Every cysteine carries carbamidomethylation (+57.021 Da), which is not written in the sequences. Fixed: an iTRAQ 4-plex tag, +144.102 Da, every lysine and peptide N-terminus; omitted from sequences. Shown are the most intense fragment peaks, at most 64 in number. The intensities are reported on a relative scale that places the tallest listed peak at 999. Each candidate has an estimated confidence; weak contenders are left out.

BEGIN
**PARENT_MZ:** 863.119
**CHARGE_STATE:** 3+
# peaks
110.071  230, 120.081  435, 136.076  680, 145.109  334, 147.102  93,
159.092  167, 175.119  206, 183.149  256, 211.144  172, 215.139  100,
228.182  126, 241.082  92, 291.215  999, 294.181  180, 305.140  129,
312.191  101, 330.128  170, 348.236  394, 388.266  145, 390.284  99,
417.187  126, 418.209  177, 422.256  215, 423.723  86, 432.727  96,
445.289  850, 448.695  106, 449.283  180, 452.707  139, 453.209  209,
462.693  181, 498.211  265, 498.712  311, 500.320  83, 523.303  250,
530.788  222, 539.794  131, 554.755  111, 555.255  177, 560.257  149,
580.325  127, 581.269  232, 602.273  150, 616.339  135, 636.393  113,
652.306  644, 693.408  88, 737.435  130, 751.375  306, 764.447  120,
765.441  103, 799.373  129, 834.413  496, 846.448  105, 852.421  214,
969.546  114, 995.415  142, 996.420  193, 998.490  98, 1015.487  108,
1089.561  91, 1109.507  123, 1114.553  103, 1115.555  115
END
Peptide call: KADCTITMADSDLLALMTGK [fairly confident]
Chemical formula: C101[13C]9H191N26[15N]3O35S3
Theoretical neutral mass: 2586.3433 Da
Explained intensity: 22%
Bonds covered: 9 of 19
Protein's organism: Mus musculus
Measured neutral mass: 2586.335 Da
Peak assignments: {"intact tag": 145.109, "y1": 291.215, "y2": 348.236, "b5-H2O²⁺": 423.723, "b5²⁺": 432.727, "y3": 449.283, "b7-H2O²⁺": 530.788, "b7²⁺": 539.794, "y4": 580.325, "y5": 693.408, "y6": 764.447, "b12²⁺": 799.373}

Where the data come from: Organism(s): Mus musculus. Experimental condition: material: sperm; itraq mix: Cmtm4 knockout and wild type. For digestion, trypsin was used. Acquired on Q Exactive.